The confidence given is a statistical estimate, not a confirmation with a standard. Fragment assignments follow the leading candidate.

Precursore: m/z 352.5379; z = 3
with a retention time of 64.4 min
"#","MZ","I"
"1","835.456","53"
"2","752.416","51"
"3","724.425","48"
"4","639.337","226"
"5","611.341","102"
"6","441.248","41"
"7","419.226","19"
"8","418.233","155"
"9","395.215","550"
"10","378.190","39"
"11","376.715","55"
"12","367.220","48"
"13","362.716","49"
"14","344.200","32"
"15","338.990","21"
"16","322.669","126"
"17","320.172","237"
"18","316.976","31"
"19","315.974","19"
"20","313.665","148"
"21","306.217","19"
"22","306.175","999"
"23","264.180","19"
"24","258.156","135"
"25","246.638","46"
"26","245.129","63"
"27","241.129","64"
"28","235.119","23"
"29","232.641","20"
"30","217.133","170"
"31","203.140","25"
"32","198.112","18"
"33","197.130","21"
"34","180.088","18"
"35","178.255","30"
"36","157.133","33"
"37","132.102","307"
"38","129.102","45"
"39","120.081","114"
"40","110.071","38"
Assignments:
mz,ion
110.071,imm(H)
120.081,imm(F)
132.102,y_1
198.112,b_3^2
203.140,y_2
217.133,int(PF-CO)
235.119,int(HP)
241.129,b_2-NH3
245.129,int(PF)
246.638,b_4^2
258.156,b_2
320.172,b_5^2
367.220,a_3
376.715,b_6^2
378.190,b_3-NH3
395.215,b_3
418.233,b_7-H2O^2
611.341,a_5
639.337,b_5
724.425,a_6
752.416,b_6
835.456,b_7-H2O
Best candidate: TRHPFLTAL (secure, 99%)
Precursor error: -0.5 ppm
Intensity explained: 60%
Backbone bonds with an ion: 7 of 8
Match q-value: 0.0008
Measured neutral mass: 1054.592 Da

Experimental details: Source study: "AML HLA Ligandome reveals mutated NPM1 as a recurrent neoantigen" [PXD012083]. The sample under study is from Homo sapiens. Experimental condition: clinical group: acute myeloid leukemia; extract: HLA-bound peptides (immunoprecipitation). There was no protease digestion in this experiment. The technique used to fragment the peptides was HCD.